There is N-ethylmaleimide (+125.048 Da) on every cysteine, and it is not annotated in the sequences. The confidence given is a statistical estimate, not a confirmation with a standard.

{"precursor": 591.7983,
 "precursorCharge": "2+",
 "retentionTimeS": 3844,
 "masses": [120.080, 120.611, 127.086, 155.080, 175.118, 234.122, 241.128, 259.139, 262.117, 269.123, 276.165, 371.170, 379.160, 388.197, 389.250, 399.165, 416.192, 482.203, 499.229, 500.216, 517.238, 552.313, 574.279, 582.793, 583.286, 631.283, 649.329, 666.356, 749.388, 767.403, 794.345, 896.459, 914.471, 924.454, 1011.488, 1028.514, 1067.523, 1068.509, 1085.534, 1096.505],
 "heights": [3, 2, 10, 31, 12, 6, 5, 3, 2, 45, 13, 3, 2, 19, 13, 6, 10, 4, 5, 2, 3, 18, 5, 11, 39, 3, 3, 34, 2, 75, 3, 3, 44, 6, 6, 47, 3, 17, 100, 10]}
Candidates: {"PGNFTNYITR": "secure"}
Formula: C53H79N15O16 | Monoisotopic mass: 1181.5829 Da | Intensity explained: 95% | Bond coverage: 9 of 9 | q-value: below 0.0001 | Order taken from the database: none
Fragment ions: immonium F = 120.080; a2+ = 127.086; b2+ = 155.080; y1+ = 175.118; int. NF-CO = 234.122; a3+ = 241.128; y2-NH3+ = 259.139; int. NF = 262.117; b3+ = 269.123; y2+ = 276.165; int. TNY = 379.160; a4+ = 388.197; y3+ = 389.250; b4-NH3+ = 399.165; b4+ = 416.192; b5-H2O+ = 499.229; b5-NH3+ = 500.216; b5+ = 517.238; y4+ = 552.313; precursor-H2O++ = 582.793; precursor-NH3++ = 583.286; b6+ = 631.283; y5-NH3+ = 649.329; y5+ = 666.356; y6-H2O+ = 749.388; y6+ = 767.403; b7+ = 794.345; y7-H2O+ = 896.459; y7+ = 914.471; y8-NH3+ = 1011.488; y8+ = 1028.514; y9-H2O+ = 1067.523; y9-NH3+ = 1068.509; y9+ = 1085.534

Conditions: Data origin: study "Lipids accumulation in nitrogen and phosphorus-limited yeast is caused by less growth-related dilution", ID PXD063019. Species listed for the study: Yarrowia lipolytica and Rhodotorula toruloides. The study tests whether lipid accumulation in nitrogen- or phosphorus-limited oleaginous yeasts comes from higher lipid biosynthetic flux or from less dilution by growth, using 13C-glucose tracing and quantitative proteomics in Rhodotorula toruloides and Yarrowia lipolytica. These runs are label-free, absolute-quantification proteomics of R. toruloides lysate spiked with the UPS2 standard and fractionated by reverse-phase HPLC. Sample conditions: strain: IFO0880; material: cells; method: label-free data-dependent acquisition, Orbitrap Fusion Lumos. Enzyme: trypsin. Fragmentation technique: HCD.